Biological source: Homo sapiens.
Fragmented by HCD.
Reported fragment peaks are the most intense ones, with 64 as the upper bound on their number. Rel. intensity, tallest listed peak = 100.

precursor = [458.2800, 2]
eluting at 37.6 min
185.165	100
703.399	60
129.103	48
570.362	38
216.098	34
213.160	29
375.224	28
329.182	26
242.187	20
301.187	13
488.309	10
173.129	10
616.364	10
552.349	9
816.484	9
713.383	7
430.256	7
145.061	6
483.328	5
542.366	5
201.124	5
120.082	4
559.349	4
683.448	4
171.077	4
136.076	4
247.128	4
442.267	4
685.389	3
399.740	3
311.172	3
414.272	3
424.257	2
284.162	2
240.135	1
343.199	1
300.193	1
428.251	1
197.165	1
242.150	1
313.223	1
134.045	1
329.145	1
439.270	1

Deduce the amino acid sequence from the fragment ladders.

For precursor m/z 458.2800 and charge 2+: neutral mass 914.545 Da.

y series, read from the C-terminus, beginning at water plus a proton (19.018):
y1 134.045: +115.027 = D
y2 247.128: +113.083 = L/I
y3 375.224: +128.096 = K
y4 488.309: +113.085 = L/I
y5 559.349: +71.040 = A
y6 616.364: +57.015 = G
y7 703.399: +87.035 = S
y8 816.484: +113.085 = L/I
Beyond the last y ion, up to the whole peptide (MH+): 99.07 = V

b-ion series, N-terminus onward, starting at 1.007 (a proton):
b2 213.160: +212.153 = perhaps L/I + V (order unknown)
b3 300.193: +87.033 = S
b 428.251: +128.058 = perhaps Q, or A + G (order unknown)

The peptide assignment is VLSGALKLD, for which the calculated mass is 914.544 Da. Caveat: nothing in these steps tells L from I.

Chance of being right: 0.99
Peaks accounted for: y1 134.045, y2 247.128, y3 375.224, y4 488.309, y5 559.349, y6 616.364, y7 703.399, y8 816.484, b2 213.160, b3 300.193, b5 428.251, y7-18 685.389, y7-18(2+) 343.199, y8-18(2+) 399.740, a2 185.165, int(SG) 145.061, int(LS-28) 173.129, int(LS) 201.124, int(SGA) 216.098, int(GAL) 242.150, int(LK) 242.187, int(ALK) 313.223, int(LSGA) 329.182